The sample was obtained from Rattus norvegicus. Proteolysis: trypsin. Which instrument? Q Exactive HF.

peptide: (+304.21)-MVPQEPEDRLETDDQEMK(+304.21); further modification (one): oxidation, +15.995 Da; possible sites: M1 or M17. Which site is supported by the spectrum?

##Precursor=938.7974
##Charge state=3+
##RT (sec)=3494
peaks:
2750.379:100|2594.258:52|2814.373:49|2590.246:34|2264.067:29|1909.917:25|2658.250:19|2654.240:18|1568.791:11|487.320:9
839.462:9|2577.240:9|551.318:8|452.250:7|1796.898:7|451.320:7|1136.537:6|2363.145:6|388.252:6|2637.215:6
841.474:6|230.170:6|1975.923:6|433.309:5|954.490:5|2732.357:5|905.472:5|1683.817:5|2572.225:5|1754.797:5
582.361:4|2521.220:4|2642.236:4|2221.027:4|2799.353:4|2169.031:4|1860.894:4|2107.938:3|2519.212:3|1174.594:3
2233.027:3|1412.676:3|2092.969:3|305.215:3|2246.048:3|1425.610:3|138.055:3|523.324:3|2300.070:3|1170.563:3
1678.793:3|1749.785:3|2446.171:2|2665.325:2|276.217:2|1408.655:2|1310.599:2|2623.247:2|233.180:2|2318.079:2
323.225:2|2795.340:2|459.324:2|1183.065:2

It is M1, and not M17, that fits y(10) at 1568.791, y(13) at 1909.917 and y(16) at 2264.067. (+304.21)-M(+15.99)VPQEPEDRLETDDQEMK(+304.21), with M1 as the site.

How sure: 99%
Fragment ions: y(1) 451.320; y(2) 582.361; y(4) 839.462; y(5) 954.490; y(7) 1170.563; y(10) 1568.791; y(11) 1683.817; y(13) 1909.917; y(16) 2264.067; y(17) 2363.145; b(1) 452.250; b(2) 551.318; b(5) 905.472; b(13) 1860.894; b(14) 1975.923; b(16) 2233.027; y(1)-H2O 433.309; y(16)-H2O 2246.048; b(2)-CH4SO 487.320; b(5)-CH4SO 841.474; b(13)-CH4SO 1796.898; b(16)-CH4SO 2169.031; b(17)-CH4SO 2300.070; a(2) 523.324; prec 2814.373; intact tag 305.215